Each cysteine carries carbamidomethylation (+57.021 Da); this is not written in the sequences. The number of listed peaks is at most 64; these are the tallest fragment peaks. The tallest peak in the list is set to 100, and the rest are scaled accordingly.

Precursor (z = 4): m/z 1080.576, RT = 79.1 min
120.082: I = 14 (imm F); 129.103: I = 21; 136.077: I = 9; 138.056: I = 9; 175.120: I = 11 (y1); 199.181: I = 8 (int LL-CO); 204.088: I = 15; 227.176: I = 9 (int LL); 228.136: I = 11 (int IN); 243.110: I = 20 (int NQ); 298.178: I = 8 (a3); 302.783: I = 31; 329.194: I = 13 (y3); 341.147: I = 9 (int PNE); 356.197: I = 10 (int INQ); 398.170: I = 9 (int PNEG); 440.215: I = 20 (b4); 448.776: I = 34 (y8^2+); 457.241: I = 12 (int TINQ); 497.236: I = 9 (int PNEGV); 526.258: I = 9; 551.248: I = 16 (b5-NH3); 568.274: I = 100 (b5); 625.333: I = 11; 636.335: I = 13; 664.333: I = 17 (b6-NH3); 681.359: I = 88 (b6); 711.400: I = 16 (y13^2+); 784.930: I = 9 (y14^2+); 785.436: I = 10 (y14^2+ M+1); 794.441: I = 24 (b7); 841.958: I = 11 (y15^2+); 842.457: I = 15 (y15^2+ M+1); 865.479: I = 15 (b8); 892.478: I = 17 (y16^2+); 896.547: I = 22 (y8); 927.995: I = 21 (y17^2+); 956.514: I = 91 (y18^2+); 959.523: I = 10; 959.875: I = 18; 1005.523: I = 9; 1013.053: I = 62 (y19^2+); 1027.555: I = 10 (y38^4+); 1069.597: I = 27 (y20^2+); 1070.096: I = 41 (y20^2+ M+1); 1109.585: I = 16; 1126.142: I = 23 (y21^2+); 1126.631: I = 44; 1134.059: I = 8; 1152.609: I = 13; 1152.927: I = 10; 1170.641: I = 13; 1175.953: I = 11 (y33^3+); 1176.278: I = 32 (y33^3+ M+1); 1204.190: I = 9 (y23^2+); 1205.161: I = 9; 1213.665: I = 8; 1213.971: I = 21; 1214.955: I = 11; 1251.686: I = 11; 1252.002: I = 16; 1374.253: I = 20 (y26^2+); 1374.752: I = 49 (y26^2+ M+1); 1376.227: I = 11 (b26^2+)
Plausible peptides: {"(pyro)-QTINQLLAEMDGFKPNEGVIIIGATNFPEALDNALIRPGR": "fairly high"}
Modified residues: cyclisation to pyroglutamate on the N-terminus
Calculated mass: 4318.2420 Da
Backbone bonds with an ion: 20 of 39
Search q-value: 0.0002
Precursor neutral mass: 4318.275 Da

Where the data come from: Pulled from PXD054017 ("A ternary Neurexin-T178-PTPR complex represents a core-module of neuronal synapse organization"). The study covers Mus musculus and Rattus norvegicus. Digest: trypsin. Fragment ions were generated by HCD.